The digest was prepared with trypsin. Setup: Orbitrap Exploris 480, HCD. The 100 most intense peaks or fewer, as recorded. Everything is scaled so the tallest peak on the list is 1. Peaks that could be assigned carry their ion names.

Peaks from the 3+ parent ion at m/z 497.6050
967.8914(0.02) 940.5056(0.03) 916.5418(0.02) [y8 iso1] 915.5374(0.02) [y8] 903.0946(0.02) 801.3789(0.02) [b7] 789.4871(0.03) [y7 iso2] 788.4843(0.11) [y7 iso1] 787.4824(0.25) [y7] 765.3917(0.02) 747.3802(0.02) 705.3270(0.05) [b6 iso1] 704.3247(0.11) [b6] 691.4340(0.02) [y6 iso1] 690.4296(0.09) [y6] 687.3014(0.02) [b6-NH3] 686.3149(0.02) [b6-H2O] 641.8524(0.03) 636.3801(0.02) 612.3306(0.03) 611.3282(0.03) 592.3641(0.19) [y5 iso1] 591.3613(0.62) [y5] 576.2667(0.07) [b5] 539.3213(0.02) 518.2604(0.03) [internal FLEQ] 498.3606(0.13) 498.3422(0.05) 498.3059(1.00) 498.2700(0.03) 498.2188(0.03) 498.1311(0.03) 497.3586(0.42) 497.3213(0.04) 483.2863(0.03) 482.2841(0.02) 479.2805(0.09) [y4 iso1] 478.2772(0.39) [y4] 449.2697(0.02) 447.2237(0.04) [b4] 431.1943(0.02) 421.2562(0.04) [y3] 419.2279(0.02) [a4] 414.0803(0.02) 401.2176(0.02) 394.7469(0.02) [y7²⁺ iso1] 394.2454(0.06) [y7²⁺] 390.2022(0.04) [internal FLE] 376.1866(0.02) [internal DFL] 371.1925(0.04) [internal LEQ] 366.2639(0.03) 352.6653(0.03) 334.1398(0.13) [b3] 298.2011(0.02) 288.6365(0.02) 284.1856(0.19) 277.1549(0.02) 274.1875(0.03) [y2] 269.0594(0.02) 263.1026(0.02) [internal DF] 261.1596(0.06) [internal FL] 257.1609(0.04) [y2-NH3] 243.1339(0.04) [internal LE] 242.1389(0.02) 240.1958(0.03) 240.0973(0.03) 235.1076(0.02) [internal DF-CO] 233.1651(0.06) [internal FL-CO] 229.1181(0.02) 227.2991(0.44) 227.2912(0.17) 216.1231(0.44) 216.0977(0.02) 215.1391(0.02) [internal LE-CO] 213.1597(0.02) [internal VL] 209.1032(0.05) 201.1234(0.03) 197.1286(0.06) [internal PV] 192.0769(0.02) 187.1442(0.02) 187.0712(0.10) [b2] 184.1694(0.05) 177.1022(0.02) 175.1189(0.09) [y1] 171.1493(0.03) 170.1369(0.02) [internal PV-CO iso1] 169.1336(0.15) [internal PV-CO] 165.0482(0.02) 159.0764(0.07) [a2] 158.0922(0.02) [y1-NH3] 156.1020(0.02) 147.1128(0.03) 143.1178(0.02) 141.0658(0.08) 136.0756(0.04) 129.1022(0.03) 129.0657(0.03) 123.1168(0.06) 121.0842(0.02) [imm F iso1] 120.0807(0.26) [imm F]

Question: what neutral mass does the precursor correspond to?
1489.793 Da, from (m/z − 1.00728) × 3.

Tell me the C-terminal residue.
Arginine (R).

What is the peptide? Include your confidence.
- ADFLEQPVLGFVR - very high, 99%

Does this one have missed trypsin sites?
No, none.